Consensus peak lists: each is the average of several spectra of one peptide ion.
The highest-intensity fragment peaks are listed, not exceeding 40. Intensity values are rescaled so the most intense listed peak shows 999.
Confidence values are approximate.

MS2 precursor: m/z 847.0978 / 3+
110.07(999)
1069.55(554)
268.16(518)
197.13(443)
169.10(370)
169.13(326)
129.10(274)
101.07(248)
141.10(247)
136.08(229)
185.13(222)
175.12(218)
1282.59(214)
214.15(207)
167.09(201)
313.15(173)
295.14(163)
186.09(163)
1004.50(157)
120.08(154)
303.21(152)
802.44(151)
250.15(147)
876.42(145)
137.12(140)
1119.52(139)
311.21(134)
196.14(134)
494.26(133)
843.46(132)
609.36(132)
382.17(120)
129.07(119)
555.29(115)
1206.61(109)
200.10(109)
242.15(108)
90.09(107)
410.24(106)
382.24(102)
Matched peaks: y4 494.26; y7 876.42; b2 169.10; b3 268.16; b5 410.24; y1-H2O 129.10; b3-H2O 250.15; a2 141.10; a5 382.24; VAA internal 242.15; PSQ-H2O internal 295.14; PSQ internal 313.15; immonium Q 101.07; immonium H 110.07; immonium Y 136.08
Likeliest peptide: APVAAPSQSVATGAVNEIH[+57.0215]TSPYSK, low, 60%

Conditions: Material from Escherichia coli was analysed. Precursor fragmentation: HCD.